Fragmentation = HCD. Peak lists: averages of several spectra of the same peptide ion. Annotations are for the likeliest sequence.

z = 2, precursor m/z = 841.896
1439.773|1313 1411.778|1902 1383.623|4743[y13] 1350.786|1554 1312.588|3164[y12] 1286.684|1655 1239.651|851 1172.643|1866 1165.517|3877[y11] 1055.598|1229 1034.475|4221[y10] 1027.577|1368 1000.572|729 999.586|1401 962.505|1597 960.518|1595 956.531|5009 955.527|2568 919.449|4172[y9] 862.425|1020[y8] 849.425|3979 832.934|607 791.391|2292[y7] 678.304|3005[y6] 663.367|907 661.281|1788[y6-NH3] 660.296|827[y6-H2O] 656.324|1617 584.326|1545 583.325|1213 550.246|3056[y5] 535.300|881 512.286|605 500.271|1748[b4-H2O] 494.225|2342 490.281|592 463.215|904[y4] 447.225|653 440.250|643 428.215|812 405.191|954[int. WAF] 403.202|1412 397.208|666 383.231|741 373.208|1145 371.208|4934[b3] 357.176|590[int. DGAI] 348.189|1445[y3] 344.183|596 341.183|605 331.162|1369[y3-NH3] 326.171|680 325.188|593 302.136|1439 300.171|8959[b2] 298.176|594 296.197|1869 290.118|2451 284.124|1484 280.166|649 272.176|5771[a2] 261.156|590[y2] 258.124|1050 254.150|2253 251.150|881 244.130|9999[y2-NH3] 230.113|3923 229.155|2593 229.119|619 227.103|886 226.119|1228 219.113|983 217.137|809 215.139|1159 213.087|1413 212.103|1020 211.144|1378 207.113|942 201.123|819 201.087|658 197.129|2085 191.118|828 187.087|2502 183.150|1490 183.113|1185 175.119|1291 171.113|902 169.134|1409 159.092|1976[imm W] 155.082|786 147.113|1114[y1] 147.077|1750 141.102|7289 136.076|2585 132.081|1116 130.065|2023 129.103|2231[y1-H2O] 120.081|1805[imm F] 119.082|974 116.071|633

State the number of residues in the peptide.
A total of 15 residues.

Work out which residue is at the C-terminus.
Lysine, i.e. K.

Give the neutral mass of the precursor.
M = (m/z − 1.00728) × 2 = 1681.777 Da.

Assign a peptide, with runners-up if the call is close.
LWAFMDGAIQSDSNK
P(correct): 99%

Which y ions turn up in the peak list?
y1, y2, y3, y4, y5, y6, y7, y8, y9, y10, y11, y12 and y13.

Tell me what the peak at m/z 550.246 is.
The peak at m/z 550.246 is y5: the last 5 residues (SDSNK), charge 1+.